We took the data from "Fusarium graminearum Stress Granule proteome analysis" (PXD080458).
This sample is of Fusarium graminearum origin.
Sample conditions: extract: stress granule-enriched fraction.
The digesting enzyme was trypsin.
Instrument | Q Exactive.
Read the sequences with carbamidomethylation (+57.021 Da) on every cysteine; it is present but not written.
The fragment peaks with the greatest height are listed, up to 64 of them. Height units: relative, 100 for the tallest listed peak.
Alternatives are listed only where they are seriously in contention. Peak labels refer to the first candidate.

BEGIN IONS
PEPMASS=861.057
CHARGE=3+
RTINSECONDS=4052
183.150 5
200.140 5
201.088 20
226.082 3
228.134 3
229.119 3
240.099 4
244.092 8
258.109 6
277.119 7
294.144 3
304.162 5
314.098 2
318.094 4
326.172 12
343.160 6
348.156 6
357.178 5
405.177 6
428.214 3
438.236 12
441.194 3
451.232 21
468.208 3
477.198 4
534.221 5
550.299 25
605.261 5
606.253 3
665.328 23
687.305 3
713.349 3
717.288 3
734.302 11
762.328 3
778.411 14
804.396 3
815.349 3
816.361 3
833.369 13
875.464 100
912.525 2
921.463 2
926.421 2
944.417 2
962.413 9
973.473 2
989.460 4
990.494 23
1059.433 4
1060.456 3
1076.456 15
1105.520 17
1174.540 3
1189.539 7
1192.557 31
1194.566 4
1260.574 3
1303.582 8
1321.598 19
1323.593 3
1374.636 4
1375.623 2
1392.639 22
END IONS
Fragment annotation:
y2 304.162
y3 451.232
y4 550.299
y5 665.328
y6 778.411
y7 875.464
y7(2+) 438.236
y8 990.494
y9 1105.520
y10 1192.557
y11 1321.598
y12 1392.639
b2 201.088
b3 348.156
b4 477.198
b5 605.261
b6 734.302
b7 833.369
b8 962.413
b9 1076.456
b10 1189.539
b11 1260.574
y8-17 973.473
y10-18 1174.540
y11-18 1303.582
b9-17 1059.433
internal NI-28 200.140
internal EN-18 226.082
internal NI 228.134
internal EV 229.119
internal EQ-18 240.099
internal EN 244.092
internal EQ 258.109
internal EF 277.119
internal SDD 318.094
internal DPL 326.172
internal VEN 343.160
internal QEV 357.178
internal FEQ 405.177
internal ENIA 428.214
internal EFEQ 534.221
Proposed peptides:
  AEFEQEVENIAESDDPLDVFER 99%
Mods: none
Calculated monoisotopic mass: 2580.1504 Da
Bonds covered: 19 of 21
Neutral mass: 2580.149 Da
Order not fixed by the main ion series: A1-E2, E21-R22